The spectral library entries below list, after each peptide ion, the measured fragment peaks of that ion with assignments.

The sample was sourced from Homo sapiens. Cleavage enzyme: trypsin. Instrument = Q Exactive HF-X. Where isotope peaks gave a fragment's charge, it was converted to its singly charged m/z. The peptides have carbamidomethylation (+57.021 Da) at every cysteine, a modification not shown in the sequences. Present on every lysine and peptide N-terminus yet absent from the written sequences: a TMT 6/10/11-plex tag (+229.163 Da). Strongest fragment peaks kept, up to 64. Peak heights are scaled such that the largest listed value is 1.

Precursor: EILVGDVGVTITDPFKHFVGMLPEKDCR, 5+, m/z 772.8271
101.071=0.05 110.072=0.25(Imm-H) 120.081=0.31(Imm-F) 136.076=0.46 157.098=0.07 159.092=0.06 175.119=0.09(y1) 187.108=0.05
187.145=0.19 215.140=0.08 230.171=0.57(whole tag) 240.135=0.07(GVT-H2O internal) 248.182=0.06 258.146=0.10(GVT internal) 272.125=0.11(VGD internal) 335.151=0.54(y2)
349.141=0.07 359.214=0.13(b1) 367.151=0.19 376.277=0.43 377.135=0.22 395.146=0.66 472.298=0.25(b2) 539.341=0.77
540.199=0.18 552.312=0.11 558.210=0.06 585.383=0.60(b3) 602.389=0.10(PFK internal) 609.221=0.09 623.385=0.05 627.232=0.76
638.410=0.36 645.243=0.07 651.379=0.05 684.452=0.30(b4) 726.301=0.23 739.447=0.07(PFKH internal) 741.475=0.10(b5) 801.474=1.00
856.501=0.75(b6) 858.521=0.07 886.516=0.08(PFKHF internal) 900.543=0.05 901.547=0.07 955.572=0.11(b7) 988.578=0.07 1012.591=0.30(b8)
1033.533=0.21(y6) 1334.680=0.17(y9) 1433.746=0.18(y10) 1580.819=0.09(y11) 1700.903=0.05 1717.876=0.07(y12) 1943.987=0.11 1985.117=0.16
2057.072=0.07 2091.063=0.05 2164.140=0.16 2319.258=0.91(y15) 2535.337=0.18(y17) 2648.417=0.10(y18) 2750.469=0.21 2906.560=0.08
Confidence: 0.99

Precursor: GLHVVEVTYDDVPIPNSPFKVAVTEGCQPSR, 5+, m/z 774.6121
110.071=0.08(Imm-H) 120.081=0.08(Imm-F) 136.076=0.16(Imm-Y) 167.082=0.05 175.119=0.06(y1) 183.150=0.25(PI-CO internal) 184.108=0.04(PN-CO internal) 201.124=0.04(VT internal)
211.145=0.06(PI internal) 212.103=0.20(PN internal) 229.119=0.04(VE internal) 230.171=0.22(whole tag) 237.124=0.08(TY-CO internal) 258.091=0.05 265.119=0.06(TY internal) 299.136=0.15(PNS internal)
312.156=0.04(DVP internal) 342.178=0.07(y3-NH3) 359.204=0.08(y3) 376.277=0.07 380.146=0.04(TYD internal) 394.125=0.09(YDD internal) 400.277=0.06(b2) 495.173=0.10(TYDD internal)
509.341=0.05(a3) 537.336=0.43(b3) 594.242=0.03 602.388=0.08(PFK internal) 608.410=0.06(a4) 636.404=0.30(b4) 701.456=0.04(PFKV internal) 704.316=0.15(y6)
707.478=0.06(a5) 735.473=0.38(b5) 772.495=0.04(PFKVA internal) 833.359=0.05(y7) 836.521=0.07(a6) 864.516=1.00(b6) 900.516=0.08(PNSPFK internal) 934.407=0.14(y8)
935.590=0.08(a7) 963.585=0.44(b7) 999.585=0.05 1033.475=0.10(y9) 1046.622=0.57(b8-H2O) 1064.633=0.24(b8) 1070.623=0.05 1104.513=0.11(y10)
1203.581=0.05(y11) 1209.687=0.05(b9-H2O) 1271.801=0.19 1342.724=0.12(b10) 1439.739=0.05(b11-H2O) 1457.751=0.65(b11) 1556.819=0.05(b12) 1560.839=0.04(y12)
1804.962=0.27(y14) 1891.994=0.13(y15) 1946.966=0.06 2006.040=0.08(y16) 2086.069=0.08(y17-NH3) 2103.090=0.73(y17) 2313.227=0.05(y19) 3097.726=0.09
Confidence: 0.99

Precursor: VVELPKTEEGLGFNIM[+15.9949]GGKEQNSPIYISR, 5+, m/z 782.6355
101.071=0.06(Imm-Q) 102.055=0.13(Imm-E) 110.072=0.34 120.081=1.00(Imm-F) 136.076=0.20(Imm-Y) 169.098=0.07 169.134=0.07 173.150=0.07
175.120=0.26(y1) 177.103=0.12(GF-CO internal) 183.150=0.11(LP-CO internal) 197.129=0.07 200.140=0.07 205.098=0.07(GF internal) 211.145=0.06(LP internal) 217.083=0.07
230.171=0.92(whole tag) 248.182=0.35 262.120=0.06(FN internal) 262.152=0.08(y2) 301.245=0.10(a1) 329.240=0.18(b1) 376.277=0.41 428.308=0.08(b2)
489.361=0.15 538.300=0.14(y4) 557.351=0.30(b3) 604.390=0.11 670.436=0.18(b4) 733.381=0.20 742.514=0.10 748.438=0.27(y6)
835.469=0.07(y7) 846.467=0.11 949.512=0.09(y8) 1124.749=0.26(b6) 1183.704=0.13 1200.700=0.07 1225.795=0.10(b7) 1309.753=0.07
1354.839=0.20(b8) 1450.863=0.14 1483.883=0.25(b9) 1515.846=0.08 1540.904=0.70(b10) 1596.866=0.11 1625.993=0.14(a11) 1645.032=0.07
1653.989=0.28(b11) 1660.897=0.07(y13-NH3) 1677.918=0.56(y13) 1711.010=0.61(b12) 1758.115=0.12 1760.954=0.42(y14-CH4SO) 1770.939=0.10 1824.952=0.22(y14)
1831.088=0.07 1858.080=0.16(b13) 1874.032=0.15(y15-CH4SO) 1938.042=0.08(y15) 1972.120=0.45(b14) 2069.258=0.16 2582.479=0.08 3737.134=0.07
Confidence: 0.99